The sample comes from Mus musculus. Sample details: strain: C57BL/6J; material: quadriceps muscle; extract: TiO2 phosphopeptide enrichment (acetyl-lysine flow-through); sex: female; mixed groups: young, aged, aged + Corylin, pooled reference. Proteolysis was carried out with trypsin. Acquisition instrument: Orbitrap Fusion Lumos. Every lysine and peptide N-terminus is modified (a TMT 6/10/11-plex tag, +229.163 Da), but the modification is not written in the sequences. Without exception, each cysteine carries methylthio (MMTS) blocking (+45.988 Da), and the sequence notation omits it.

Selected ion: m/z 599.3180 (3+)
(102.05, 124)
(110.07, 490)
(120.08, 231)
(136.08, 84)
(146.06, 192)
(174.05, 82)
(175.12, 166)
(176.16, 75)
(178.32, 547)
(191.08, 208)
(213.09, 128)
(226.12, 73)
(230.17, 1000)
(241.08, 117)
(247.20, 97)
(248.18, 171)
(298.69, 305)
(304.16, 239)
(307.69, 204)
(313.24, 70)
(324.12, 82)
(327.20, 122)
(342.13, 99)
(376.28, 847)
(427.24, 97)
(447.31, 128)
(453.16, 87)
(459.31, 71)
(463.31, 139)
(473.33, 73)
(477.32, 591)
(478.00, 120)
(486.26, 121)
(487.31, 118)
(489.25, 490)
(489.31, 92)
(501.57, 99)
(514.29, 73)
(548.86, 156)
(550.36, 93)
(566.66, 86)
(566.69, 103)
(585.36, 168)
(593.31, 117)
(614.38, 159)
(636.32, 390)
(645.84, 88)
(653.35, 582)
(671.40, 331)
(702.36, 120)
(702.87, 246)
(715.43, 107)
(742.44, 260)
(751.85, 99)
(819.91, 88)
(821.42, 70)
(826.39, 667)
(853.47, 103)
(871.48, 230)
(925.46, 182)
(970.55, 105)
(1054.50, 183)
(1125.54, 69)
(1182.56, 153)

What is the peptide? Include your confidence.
{"GSDFW(+3.99)VEAGHTK": "90%"}

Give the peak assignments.
376.28 is y1 | 477.32 is y2 | 614.38 is y3 | 307.69 is y3^2+ | 671.40 is y4 | 742.44 is y5 | 871.48 is y6 | 970.55 is y7 | 489.25 is b3 | 636.32 is b4 | 826.39 is b5 | 925.46 is b6 | 1054.50 is b7 | 1125.54 is b8 | 1182.56 is b9 | 459.31 is y2-H2O | 298.69 is y3-H2O^2+ | 327.20 is y4-H2O^2+ | 853.47 is y6-H2O | 427.24 is y6-H2O^2+ | 645.84 is y9-NH3^2+ | 702.87 is y10-H2O^2+ | 593.31 is parent-H2O^3+ | 102.05 is imm(E) | 110.07 is imm(H) | 120.08 is imm(F) | 230.17 is cleaved tag

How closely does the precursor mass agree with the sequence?
+0.8 ppm, based on a calculated m/z of 599.3175.

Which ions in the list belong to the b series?
b3, b4, b5, b6, b7, b8 and b9.

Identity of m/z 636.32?
m/z 636.32 is labelled b4, which refers to the first 4 residues (GSDF), charge 1+.